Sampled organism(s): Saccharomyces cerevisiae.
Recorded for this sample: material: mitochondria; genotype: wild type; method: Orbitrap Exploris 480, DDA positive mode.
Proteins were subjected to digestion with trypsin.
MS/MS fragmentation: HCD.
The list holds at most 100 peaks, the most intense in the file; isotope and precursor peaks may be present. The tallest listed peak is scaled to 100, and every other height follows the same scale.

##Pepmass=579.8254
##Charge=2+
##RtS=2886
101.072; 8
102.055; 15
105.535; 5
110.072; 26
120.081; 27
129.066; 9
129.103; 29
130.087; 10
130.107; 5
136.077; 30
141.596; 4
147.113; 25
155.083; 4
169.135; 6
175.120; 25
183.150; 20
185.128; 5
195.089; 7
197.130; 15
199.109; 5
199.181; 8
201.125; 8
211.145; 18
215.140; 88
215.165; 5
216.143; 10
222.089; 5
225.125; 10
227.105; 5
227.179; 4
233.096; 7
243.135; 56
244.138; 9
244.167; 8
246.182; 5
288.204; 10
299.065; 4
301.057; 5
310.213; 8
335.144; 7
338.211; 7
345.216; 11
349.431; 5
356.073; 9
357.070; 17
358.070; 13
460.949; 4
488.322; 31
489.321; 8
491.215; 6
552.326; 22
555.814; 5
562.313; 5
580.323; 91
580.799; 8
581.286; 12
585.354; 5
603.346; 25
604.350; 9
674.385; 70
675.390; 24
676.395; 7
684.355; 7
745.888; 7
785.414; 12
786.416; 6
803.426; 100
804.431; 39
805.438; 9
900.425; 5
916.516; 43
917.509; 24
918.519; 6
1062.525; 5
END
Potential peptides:
#1 ELIEADSIIR: 99%
Mods: none | Molecular formula: C50H87N13O18 | Monoisotopic mass: 1157.6292 Da | Error: +6.1 ppm | Matched intensity: 51% | Bonds covered: 7 of 9 | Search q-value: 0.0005 | Precursor neutral mass: 1157.636 Da | Residues whose order the peaks leave open: E1-L2, S7-I8
Annotated peaks:
| m/z | ion |
|---|---|
| 102.055 | a1 |
| 175.120 | y1 |
| 201.125 | internal-SI |
| 215.140 | a2 |
| 216.143 | a2+i |
| 225.125 | b2-H2O |
| 243.135 | b2 |
| 244.138 | b2+i |
| 288.204 | y2 |
| 338.211 | b3-H2O |
| 488.322 | y4 |
| 489.321 | y4+i |
| 603.346 | y5 |
| 604.350 | y5+i |
| 674.385 | y6 |
| 675.390 | y6+i |
| 676.395 | y6+2i |
| 785.414 | y7-H2O |
| 786.416 | y7-H2O+i |
| 803.426 | y7 |
| 804.431 | y7+i |
| 805.438 | y7+2i |
| 916.516 | y8 |